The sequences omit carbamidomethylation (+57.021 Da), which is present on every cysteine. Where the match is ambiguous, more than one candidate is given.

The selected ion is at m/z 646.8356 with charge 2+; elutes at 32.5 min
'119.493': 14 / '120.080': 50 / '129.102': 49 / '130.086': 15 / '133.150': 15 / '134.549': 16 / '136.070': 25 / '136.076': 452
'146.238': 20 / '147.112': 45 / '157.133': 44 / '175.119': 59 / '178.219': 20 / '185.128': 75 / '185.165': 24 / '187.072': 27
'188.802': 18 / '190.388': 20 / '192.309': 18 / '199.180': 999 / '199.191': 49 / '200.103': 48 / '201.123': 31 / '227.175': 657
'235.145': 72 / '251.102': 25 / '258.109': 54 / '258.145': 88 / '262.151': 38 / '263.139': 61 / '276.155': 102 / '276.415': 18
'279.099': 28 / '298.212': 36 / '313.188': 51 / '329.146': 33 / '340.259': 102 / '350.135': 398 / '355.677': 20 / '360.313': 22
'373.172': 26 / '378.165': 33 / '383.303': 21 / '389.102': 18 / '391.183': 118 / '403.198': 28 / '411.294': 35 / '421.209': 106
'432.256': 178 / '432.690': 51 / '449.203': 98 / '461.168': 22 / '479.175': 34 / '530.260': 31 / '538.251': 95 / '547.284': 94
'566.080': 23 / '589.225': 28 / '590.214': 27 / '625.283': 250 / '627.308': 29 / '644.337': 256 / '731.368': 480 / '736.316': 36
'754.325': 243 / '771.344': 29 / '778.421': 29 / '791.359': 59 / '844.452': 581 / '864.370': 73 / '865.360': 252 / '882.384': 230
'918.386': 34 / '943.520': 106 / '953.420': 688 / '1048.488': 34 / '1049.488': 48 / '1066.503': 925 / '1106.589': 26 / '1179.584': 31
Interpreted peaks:
mz,ion
147.11,y1
276.16,y2
391.18,y3
538.25,y4
625.28,y5
754.33,y6
882.38,y7
953.42,y8
1066.50,y9
1179.58,y10
227.18,b2
340.26,b3
411.29,b4
129.10,y1-H2O
130.09,y1-NH3
258.15,y2-H2O
373.17,y3-H2O
736.32,y6-H2O
864.37,y7-H2O
865.36,y7-NH3
432.69,y7-H2O++
1048.49,y9-H2O
1049.49,y9-NH3
199.18,a2
383.30,a4
157.13,internal LA-CO
185.13,internal LA
200.10,internal AQ
258.11,internal QE
298.21,internal ILA
313.19,internal LAQ
329.15,internal AQE
350.14,internal SFD
479.18,internal ESFD
120.08,immonium F
Shortlist:
* LILAQESFDEK - probable, 90%
Modified residues: none | Mass error: -7.2 ppm | Matched intensity: 64% | Protein match: Sulfite reductase (Ferredoxin) (Fjoh_1504, A5FJT6) | Residues the ladder does not order: none

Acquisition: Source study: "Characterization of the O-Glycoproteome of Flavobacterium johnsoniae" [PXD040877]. This one is from Flavobacterium johnsoniae UW101. Cells fractionated into membrane, soluble and culture fluid; SDS-PAGE, 12 gel bands excised, in-gel trypsin digestion; label-free LC-MS/MS on Orbitrap Fusion Lumos. Experimental condition: strain: UW101; extract: SDS-PAGE gel bands, trypsin digest. The digestion used trypsin. The instrument was Orbitrap Fusion Lumos.